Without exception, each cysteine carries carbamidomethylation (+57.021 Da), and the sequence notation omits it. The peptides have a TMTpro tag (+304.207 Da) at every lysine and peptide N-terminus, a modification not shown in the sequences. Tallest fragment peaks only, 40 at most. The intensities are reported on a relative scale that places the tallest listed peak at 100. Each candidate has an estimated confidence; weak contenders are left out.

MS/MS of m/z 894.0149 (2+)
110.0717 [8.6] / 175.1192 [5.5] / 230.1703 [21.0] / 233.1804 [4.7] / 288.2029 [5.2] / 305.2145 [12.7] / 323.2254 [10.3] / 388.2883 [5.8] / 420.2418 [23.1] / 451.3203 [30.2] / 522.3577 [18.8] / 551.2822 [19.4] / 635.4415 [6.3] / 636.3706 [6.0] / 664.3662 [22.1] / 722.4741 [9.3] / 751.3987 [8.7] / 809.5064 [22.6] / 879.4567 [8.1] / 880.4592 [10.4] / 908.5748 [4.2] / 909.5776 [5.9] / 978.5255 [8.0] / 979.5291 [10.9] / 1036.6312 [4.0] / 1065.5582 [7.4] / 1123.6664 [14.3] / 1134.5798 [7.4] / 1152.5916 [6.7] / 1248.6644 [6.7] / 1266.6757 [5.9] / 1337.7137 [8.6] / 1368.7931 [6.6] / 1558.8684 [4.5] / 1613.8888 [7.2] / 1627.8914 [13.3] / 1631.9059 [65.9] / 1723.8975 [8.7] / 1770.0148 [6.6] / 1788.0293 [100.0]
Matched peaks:
451.3203	y1 +K
522.3577	y2 +A
635.4415	y3 +L
722.4741	y4 +S
809.5064	y5 +S
908.5748	y6 +V
1036.6312	y7 +Q
1123.6664	y8 +S
420.2418	b1 +N(deam)
551.2822	b2 +M
664.3662	b3 +I
751.3987	b4 +S
879.4567	b5 +Q
978.5255	b6 +V
1065.5582	b7 +S
1152.5916	b8 +S
1134.5798	b8-H2O
636.3706	a3
305.2145	cleaved tag
ID: N(deam)MISQVSSLAK [99%]
Calculated mass: 1786.0156 Da
Precursor mass error: -0.2 ppm
Bonds covered: 10 of 10
Source protein: Titin (TTN, A0A9F5I8Y1)
Organism: Python bivittatus
Neutral mass: 1786.015 Da

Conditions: Sample organism: Python bivittatus. Sample details: material: heart ventricle tissue; mixed: pooled feeding timepoints (TMT multiplex). enzyme=trypsin. The instrument in this experiment was Q Exactive HF-X. The software merged each recognised isotope cluster into one peak at charge 1.